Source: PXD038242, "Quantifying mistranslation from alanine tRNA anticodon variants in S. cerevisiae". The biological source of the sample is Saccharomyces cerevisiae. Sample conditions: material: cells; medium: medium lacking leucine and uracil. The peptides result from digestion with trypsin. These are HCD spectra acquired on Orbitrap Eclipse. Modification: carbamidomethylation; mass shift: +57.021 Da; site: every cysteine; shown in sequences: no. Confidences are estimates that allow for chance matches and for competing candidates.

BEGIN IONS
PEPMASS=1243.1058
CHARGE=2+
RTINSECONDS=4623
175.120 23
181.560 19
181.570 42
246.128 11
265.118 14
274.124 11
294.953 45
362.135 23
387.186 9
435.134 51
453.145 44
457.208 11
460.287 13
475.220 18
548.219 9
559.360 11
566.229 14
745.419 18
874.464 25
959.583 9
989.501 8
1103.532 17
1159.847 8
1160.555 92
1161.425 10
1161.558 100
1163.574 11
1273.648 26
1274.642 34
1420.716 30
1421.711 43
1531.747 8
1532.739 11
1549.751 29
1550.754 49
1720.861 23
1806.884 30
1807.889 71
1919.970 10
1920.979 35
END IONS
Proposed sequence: EYCILSK(+42.01)EFIGNDEGEVTAIR 0.99
Modified residues: acetylation on K7
Formula: C108H169N27O38S
Theoretical neutral mass: 2484.1843 Da
Cleavages seen: 14 of 20
Protein match: Glutamate synthase [NADH] (GLT1, Q12680)
Residues: 1993-2013
Taxon: Saccharomyces cerevisiae
Residues whose order the peaks leave open: E1-C3, S6-K7, G15-E16, T18-I20
Identified fragments: y1 (175.120) | y4 (460.287) | y5 (559.360) | y7 (745.419) | y8 (874.464) | y9 (989.501) | y10 (1103.532) | y11 (1160.555) | y12 (1273.648) | y13 (1420.716) | y14 (1549.751) | y16 (1806.884) | y17 (1919.970) | b3 (453.145) | b4 (566.229) | y14-H2O (1531.747) | y14-NH3 (1532.739) | b3-H2O (435.134) | b4-H2O (548.219) | a2 (265.118) | internal CI-CO (246.128) | internal CI (274.124) | internal SK(+42.01)E (387.186) | y11 isotope (1161.558) | y12 isotope (1274.642) | y13 isotope (1421.711) | y14 isotope (1550.754)